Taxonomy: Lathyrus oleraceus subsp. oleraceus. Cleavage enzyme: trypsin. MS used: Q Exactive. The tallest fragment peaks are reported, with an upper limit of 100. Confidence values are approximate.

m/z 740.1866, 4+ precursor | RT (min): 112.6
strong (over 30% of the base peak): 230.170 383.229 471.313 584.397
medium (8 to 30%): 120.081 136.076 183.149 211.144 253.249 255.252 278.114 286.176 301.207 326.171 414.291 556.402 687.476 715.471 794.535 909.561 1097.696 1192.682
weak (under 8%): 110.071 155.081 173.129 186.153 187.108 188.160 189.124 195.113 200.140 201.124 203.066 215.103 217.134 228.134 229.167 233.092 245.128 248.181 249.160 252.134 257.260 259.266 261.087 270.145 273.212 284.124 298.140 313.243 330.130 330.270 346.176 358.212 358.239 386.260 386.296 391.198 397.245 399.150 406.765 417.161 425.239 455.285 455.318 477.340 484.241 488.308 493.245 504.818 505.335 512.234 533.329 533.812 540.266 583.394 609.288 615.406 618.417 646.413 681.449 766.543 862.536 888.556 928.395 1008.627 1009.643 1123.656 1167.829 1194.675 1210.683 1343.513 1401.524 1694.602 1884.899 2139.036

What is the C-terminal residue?
Leucine or isoleucine, written L/I.

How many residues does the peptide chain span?
It has 23 residues.

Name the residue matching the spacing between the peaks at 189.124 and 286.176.
The step is 97.052; proline (P) has residue mass 97.053 and matches it.

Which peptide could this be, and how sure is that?
[+229.1629]-AIGLPIDVDSIYNLFPLFK[+229.1629]PPGL - confident

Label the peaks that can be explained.
b(4) 584.397
y(4) 383.229
tag ion 230.170
b(3) 471.313
b(7) 909.561
int PID 326.171
int PLFK[+229.1629] 715.471
y(3) 286.176
a(4) 556.402
immonium F 120.081
int LP-CO 183.149
int YN 278.114
b(6) 794.535
immonium Y 136.076
b(1) 301.207
b(10)-H2O 1192.682
b(2) 414.291
int LP 211.144
y(8) 1097.696
b(5) 681.449
int PIDVD 540.266
int FK[+229.1629] 505.335
int DV-CO 187.108
int IYN 391.198
b(10) 1210.683
int PG 155.081
int DV 215.103
int LFK[+229.1629] 618.417
a(1) 273.212
a(2) 386.296
b(9) 1123.656
int K[+229.1629]P 455.318
int NL 228.134
int DVD 330.130
int PP 195.113
int PIDV 425.239
int NL-CO 200.140
int SI 201.124
int DVDS 417.161
int LFP 358.212
int DS 203.066
int SI-CO 173.129
b(8) 1008.627
y(2) 189.124
a(6) 766.543
int FK[+229.1629]-CO 477.340
int FP-CO 217.134
int PPG 252.134
int FP 245.128